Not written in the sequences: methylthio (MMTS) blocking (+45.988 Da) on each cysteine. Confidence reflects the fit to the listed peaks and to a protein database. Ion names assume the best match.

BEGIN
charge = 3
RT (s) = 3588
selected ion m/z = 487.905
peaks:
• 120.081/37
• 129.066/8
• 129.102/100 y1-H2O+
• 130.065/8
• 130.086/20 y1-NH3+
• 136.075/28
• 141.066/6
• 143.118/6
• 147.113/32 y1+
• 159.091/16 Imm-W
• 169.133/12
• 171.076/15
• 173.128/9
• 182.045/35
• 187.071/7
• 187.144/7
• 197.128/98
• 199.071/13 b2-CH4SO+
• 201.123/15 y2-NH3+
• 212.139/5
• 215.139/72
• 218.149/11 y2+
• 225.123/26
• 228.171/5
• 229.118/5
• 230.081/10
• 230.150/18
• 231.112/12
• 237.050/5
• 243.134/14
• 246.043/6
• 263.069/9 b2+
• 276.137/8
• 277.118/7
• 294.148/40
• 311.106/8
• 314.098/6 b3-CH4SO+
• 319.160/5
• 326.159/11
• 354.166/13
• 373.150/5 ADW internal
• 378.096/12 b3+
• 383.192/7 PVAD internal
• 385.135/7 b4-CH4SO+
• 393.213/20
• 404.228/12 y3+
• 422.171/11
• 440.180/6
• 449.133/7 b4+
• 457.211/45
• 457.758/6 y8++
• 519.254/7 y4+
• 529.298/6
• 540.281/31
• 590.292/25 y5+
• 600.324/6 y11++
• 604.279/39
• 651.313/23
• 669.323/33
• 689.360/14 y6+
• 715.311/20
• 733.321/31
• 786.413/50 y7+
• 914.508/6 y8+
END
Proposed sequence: DM[+15.9949]DAVKPVADWAK, almost certain, 99%
Modified residues: oxidation on M2
Formula: C64H100N16O21S
Matched intensity: 32%
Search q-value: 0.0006
Precursor neutral mass: 1460.693 Da
Stretches of unproven order: D1-M2

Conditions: Sample organism: Marchantia polymorpha. The protease used was trypsin. Acquisition: HCD on Orbitrap Exploris 480.